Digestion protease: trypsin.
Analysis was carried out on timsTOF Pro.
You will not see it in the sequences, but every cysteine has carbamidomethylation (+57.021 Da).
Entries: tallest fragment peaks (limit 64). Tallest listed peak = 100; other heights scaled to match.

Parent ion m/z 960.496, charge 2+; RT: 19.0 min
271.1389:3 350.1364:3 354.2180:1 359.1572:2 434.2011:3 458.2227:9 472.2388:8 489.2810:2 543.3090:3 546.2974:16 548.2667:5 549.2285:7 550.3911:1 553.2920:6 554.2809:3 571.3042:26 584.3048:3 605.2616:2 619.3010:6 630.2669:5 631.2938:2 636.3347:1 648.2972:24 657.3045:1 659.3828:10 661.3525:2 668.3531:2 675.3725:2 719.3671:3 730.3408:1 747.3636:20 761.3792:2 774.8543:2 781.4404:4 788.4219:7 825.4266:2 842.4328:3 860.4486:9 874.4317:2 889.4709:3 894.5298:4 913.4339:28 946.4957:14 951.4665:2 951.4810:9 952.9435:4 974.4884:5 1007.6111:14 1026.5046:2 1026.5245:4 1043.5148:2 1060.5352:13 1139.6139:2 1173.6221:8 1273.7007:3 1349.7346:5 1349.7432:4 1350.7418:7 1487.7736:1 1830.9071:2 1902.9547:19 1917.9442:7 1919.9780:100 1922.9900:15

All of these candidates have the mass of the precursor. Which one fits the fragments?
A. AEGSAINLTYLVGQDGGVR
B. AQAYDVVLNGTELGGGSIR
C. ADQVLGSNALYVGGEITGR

AQAYDVVLNGTELGGGSIR, listed as B.

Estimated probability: 99%
Explained peaks: [(271.1389, "b(3)"), (350.1364, "int. AYD"), (434.2011, "b(4)"), (489.2810, "y(5)"), (546.2974, "y(6)"), (549.2285, "b(5)"), (648.2972, "b(6)"), (659.3828, "y(7)"), (719.3671, "a(7)"), (730.3408, "b(7)-NH3"), (747.3636, "b(7)"), (788.4219, "y(8)"), (825.4266, "y(16)^2+"), (842.4328, "b(8)-H2O"), (860.4486, "b(8)"), (889.4709, "y(9)"), (946.4957, "y(10)"), (951.4810, "precursor-H2O^2+"), (974.4884, "b(9)"), (1043.5148, "y(11)-NH3"), (1060.5352, "y(11)"), (1173.6221, "y(12)"), (1919.9780, "precursor")]
Another precursor seems to contribute: ITEQVPLIIPPNEQNSK/2 at m/z 960.52, with b(4) 472.2388, b(5) 571.3042, b(7) 781.4404, b(8) 894.5298, y(8) 913.4339, b(9) 1007.6111, y(9) 1026.5245, y(12) 1349.7346